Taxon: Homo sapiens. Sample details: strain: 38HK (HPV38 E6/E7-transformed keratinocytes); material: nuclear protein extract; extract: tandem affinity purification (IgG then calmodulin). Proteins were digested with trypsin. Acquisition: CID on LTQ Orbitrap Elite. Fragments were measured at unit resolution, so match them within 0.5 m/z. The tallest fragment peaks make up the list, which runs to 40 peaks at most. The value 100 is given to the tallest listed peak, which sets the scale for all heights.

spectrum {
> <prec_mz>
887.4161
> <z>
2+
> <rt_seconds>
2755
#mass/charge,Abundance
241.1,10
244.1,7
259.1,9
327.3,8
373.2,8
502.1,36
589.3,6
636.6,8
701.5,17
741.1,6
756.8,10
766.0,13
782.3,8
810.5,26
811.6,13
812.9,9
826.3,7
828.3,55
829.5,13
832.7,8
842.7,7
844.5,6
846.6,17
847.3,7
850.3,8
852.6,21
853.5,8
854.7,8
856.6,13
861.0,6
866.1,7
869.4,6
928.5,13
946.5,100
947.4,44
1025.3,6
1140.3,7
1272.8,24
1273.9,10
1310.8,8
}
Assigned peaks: y10 946.5 | y13 1272.8 | y14++ 701.5 | y15++ 766.0 | b3 373.2 | b4 502.1 | b7 828.3 | b11 1140.3 | b13 1310.8 | y10-H2O 928.5 | b7-H2O 810.5 | b7-H2O isotope 811.6 | y10 isotope 947.4 | y13 isotope 1273.9
Likeliest peptide: [Carbamidomethyl]-SVEEPTQPGGTGLSDSR (40%); something else (60%)